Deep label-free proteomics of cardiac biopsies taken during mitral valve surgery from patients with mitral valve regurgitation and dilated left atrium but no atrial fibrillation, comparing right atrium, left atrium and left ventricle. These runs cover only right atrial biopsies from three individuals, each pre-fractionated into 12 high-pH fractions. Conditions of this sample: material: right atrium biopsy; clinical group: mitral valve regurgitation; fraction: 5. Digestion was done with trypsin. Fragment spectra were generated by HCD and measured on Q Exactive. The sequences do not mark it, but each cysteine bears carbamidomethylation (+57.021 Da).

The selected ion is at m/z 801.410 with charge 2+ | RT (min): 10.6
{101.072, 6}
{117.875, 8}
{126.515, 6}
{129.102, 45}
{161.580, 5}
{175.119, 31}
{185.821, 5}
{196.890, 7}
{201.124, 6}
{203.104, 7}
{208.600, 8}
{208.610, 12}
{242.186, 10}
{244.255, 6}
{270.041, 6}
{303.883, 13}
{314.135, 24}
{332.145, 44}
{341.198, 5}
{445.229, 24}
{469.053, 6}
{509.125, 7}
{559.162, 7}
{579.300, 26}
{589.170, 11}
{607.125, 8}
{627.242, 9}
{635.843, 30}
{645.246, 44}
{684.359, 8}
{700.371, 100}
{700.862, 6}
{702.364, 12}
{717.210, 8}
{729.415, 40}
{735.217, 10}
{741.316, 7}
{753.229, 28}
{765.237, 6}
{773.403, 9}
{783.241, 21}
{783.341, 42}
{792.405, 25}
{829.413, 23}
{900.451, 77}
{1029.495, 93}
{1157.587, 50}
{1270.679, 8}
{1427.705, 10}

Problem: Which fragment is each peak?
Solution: 101.072 (imm(Q)), 175.119 (y1), 203.104 (b2), 242.186 (int(LK)), 314.135 (b3-H2O), 332.145 (b3), 445.229 (b4), 579.300 (y10++), 635.843 (y11++), 684.359 (b6-H2O), 700.371 (y6), 702.364 (b6), 773.403 (b7), 792.405 (precursor-H2O++), 829.413 (y7), 900.451 (y8), 1029.495 (y9), 1157.587 (y10), 1270.679 (y11), 1427.705 (b13)

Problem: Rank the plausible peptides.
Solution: TTELKEAEPQGKDR (confidence 99%)

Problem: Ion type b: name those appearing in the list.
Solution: b2, b3, b4, b6, b7 and b13.

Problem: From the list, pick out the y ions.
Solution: y1, y6, y7, y8, y9, y10 and y11.